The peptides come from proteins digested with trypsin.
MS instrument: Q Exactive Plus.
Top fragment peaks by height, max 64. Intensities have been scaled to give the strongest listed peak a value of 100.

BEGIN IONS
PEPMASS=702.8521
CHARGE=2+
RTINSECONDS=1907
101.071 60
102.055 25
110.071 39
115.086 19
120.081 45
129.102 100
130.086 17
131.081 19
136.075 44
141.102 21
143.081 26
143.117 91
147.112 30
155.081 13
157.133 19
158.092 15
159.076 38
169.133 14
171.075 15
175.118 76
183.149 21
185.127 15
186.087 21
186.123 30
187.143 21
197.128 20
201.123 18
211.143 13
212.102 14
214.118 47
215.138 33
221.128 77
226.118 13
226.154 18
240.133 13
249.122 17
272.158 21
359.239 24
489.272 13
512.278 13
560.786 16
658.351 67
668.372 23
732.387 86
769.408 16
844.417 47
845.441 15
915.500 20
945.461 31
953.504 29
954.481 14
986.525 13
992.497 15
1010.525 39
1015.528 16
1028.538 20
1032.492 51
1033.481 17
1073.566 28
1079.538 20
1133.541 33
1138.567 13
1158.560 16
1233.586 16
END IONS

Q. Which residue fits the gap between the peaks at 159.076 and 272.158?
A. The difference is 113.082, which corresponds to leucine or isoleucine (L/I), residue mass 113.084.

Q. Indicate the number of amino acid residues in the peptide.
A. 14 residues in total.

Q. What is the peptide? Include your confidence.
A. SALTSTGEPSDALR
Confidence in the match: secure, 99%

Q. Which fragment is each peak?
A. imm. E = 102.055, a2 = 131.081, y1-NH3 = 158.092, b2 = 159.076, y1 = 175.118, b3 = 272.158, y3 = 359.239, y6 = 658.351, y9 = 945.461, y10 = 1032.492, y11 = 1133.541

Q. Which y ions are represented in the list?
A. y1, y3, y6, y9, y10 and y11.